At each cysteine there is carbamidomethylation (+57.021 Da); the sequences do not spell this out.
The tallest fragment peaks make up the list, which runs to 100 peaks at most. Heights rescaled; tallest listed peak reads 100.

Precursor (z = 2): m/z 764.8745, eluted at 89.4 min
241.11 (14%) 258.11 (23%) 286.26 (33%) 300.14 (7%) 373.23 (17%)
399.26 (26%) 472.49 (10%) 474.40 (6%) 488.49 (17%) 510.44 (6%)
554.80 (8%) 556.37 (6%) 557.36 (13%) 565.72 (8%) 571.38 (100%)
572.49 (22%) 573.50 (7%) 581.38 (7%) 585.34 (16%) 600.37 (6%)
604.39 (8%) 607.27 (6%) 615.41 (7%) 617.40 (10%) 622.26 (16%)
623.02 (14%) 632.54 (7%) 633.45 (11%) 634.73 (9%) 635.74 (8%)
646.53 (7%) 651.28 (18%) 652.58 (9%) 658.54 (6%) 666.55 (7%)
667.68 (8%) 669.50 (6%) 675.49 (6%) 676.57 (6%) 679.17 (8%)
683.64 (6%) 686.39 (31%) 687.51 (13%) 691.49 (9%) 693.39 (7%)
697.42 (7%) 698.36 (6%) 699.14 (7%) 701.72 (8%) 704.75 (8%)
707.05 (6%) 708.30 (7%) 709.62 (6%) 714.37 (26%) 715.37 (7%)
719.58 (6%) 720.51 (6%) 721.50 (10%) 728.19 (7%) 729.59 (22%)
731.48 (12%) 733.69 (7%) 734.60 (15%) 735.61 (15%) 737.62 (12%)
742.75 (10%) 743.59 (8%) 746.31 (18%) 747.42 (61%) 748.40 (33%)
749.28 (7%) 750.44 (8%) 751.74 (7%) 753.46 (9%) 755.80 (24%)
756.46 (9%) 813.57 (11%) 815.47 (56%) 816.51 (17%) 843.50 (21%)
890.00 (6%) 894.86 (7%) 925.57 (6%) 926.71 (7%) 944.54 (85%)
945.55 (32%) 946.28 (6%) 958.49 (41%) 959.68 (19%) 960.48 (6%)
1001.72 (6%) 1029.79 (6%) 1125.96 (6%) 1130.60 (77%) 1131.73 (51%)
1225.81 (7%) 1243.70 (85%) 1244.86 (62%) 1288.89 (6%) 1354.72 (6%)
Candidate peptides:
#1 WVLWEEDPGLER (99%)
Mods: none; Elemental formula: C71H101N17O21; Cleavages seen: 8 of 11; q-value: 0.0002; Organism: Myxococcus xanthus; Stretches of unproven order: W1-V2, G9-E11
Matched peaks:
571.38	y5
944.54	y8
1243.70	y10
1130.60	y9
1244.86	y10 M+1
815.47	y7
1131.73	y9 M+1
958.49	b7
286.26	b2
945.55	y8 M+1
686.39	y6
399.26	b3
714.37	b5
755.80	precursor-H2O^2
258.11	a2
572.49	y5 M+1
843.50	b6
959.68	b7 M+1
816.51	y7 M+1
585.34	b4
557.36	a4
687.51	y6 M+1
715.37	b5 M+1
474.40	y4
1354.72	b11

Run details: Sample origin: Myxococcus xanthus DK 1622. The sample: strain: DK1622; material: colony cells from interaction zone; medium: CTT agar (1.5%); pairing: wild type with wild type (non-boundary); genotype: wild type. Digested with trypsin. Peptides were fragmented with CID and the spectra were recorded on LTQ Orbitrap Velos. MS2 resolution: low (0.5 m/z tolerance).